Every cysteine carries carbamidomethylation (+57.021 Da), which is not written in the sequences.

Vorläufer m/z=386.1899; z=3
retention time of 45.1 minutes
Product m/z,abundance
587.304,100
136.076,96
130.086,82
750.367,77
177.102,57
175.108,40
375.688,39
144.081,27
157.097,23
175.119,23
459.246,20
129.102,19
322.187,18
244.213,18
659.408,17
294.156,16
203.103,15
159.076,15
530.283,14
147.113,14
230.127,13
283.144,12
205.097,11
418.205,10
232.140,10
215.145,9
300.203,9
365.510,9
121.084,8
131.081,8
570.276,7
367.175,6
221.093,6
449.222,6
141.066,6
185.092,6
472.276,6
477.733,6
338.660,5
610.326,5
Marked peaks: 131.08 -> int TG-CO | 136.08 -> imm Y | 141.07 -> int TG-H2O | 159.08 -> int TG | 175.11 -> a2 | 175.12 -> y1 | 177.10 -> int GF-CO | 185.09 -> b2-H2O | 203.10 -> b2 | 205.10 -> int GF | 221.09 -> int YG | 230.13 -> y3++ | 294.16 -> y5++ | 322.19 -> y2 | 367.18 -> y6-NH3++ | 375.69 -> y6++ | 449.22 -> y7++ | 459.25 -> y3 | 477.73 -> y8++ | 530.28 -> y4 | 570.28 -> y5-NH3 | 587.30 -> y5 | 750.37 -> y6
Best candidate: TTGFYGAHFR - 0.99
Modified residues: none | Calculated monoisotopic mass: 1155.5461 Da | Mass error: +1.5 ppm | From protein: Uncharacterized protein (EHI_011550, C4M9J1) | Location: 315-324 | Observed mass: 1155.548 Da | Order taken from the database: none

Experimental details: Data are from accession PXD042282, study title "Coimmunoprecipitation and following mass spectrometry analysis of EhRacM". The sample was prepared from Entamoeba histolytica HM-1:IMSS. The sample: strain: HM-1:IMSS; material: trophozoites; genotype: HA-EhRacM overexpression; treatment: DSP crosslinking; medium: BIS medium; extract: anti-HA co-immunoprecipitation eluate. Digest: trypsin. MS/MS acquired on Orbitrap Fusion Lumos.